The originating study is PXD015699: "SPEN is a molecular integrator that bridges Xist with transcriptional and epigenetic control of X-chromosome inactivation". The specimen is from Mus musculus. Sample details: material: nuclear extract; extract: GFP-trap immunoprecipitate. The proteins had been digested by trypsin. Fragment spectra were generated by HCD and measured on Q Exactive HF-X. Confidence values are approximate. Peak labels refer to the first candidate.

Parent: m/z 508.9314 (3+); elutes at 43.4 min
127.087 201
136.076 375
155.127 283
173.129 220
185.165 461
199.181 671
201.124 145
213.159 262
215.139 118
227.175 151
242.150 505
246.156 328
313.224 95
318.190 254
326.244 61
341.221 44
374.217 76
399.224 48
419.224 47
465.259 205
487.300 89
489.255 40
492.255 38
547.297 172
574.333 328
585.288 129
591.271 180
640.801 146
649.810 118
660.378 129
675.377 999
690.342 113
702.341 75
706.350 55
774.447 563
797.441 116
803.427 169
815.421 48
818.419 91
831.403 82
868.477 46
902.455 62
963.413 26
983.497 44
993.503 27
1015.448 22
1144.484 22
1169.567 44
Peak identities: 155.127 y1 +K(+8.01), 318.190 y2 +Y, 547.297 y4 +TQ, 660.378 y5 +L, 797.441 y6 +H, 399.224 y6^2, 868.477 y7 +A, 983.497 y8 +D, 492.255 y8^2, 1169.567 y10 +GE, 585.288 y10^2, 649.810 y11^2 +E, 706.350 y12^2 +L, 227.175 b2 +LL, 640.801 y11-18^2, 199.181 a2, 136.076 Y immonium
Match: LLEGEDAHLTQYK(+8.01)
Posterior probability: 0.99
Chemical formula: C61[13C]6H105N15[15N]2O23
Calculated mass: 1523.7711 Da
Explained intensity: 33%
Backbone bonds with an ion: 10 of 12